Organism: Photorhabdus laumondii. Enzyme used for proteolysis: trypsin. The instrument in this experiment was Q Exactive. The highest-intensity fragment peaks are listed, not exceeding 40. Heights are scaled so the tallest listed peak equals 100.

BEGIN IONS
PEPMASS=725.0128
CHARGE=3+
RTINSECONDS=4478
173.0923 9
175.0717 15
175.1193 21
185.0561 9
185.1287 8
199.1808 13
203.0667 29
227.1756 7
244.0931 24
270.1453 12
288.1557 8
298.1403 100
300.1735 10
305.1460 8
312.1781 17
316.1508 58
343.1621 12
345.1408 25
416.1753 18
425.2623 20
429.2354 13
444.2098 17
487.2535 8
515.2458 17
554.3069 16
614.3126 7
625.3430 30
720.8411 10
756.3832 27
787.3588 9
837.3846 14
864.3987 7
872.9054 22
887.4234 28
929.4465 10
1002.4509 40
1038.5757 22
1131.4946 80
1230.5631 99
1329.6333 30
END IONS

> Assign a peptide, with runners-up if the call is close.
DSLLATDQVVEDMMAELHR (confident, 99%)

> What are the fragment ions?
173.0923 [AT internal], 175.0717 [a(2)], 175.1193 [y(1)], 185.0561 [b(2)-H2O], 185.1287 [LA internal], 199.1808 [LL-CO internal], 203.0667 [b(2)], 227.1756 [LL internal], 244.0931 [DQ internal], 288.1557 [a(3)], 298.1403 [b(3)-H2O], 312.1781 [y(2)], 316.1508 [b(3)], 343.1621 [DQV internal], 345.1408 [TDQ internal], 416.1753 [ATDQ internal], 425.2623 [y(3)], 429.2354 [b(4)], 444.2098 [TDQV internal], 554.3069 [y(4)], 625.3430 [y(5)], 720.8411 [y(12)-NH3^2+], 756.3832 [y(6)], 837.3846 [y(14)^2+], 864.3987 [y(15)-NH3^2+], 872.9054 [y(15)^2+], 887.4234 [y(7)], 929.4465 [y(16)^2+], 1002.4509 [y(8)], 1131.4946 [y(9)], 1230.5631 [y(10)], 1329.6333 [y(11)]

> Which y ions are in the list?
y1, y2, y3, y4, y5, y6, y7, y8, y9, y10, y11, y14, y15 and y16.

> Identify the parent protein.
Nucleoid-associated protein plu2870 (plu2870, P60054), residues 27 to 45.